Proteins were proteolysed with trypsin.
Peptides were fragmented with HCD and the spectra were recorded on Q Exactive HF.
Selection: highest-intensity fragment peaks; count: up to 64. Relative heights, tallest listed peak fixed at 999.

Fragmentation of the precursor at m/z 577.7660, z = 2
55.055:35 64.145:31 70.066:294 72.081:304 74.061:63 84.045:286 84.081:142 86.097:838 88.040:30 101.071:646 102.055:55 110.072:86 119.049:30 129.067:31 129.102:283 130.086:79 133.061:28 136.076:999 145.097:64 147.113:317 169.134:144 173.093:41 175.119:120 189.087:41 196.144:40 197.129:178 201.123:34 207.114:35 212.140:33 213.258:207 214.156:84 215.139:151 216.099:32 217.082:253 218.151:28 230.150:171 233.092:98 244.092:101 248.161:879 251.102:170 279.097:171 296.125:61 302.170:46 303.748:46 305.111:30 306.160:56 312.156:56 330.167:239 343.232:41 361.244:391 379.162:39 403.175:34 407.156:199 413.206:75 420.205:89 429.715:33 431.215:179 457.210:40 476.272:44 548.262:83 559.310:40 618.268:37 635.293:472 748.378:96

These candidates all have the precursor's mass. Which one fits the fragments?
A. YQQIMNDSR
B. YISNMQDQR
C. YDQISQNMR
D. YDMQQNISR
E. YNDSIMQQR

It's C: YDQISQNMR. b and y ions matched to peaks: 1 for A, 1 for B, 8 for C, 2 for D and 1 for E.

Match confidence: confident
Ions assigned: 136.076: immonium Y, 86.097: immonium L/I, 101.071: immonium Q, 635.293: y(5), 84.045: immonium Q-NH3, 407.156: b(3), 279.097: b(2), 251.102: a(2), 175.119: y(1), 748.378: y(6), 420.205: y(3), 548.262: y(4), 306.160: y(2), 379.162: a(3), 618.268: y(5)-NH3, 403.175: y(3)-NH3, 429.715: y(7)-H2O²⁺, 88.040: immonium D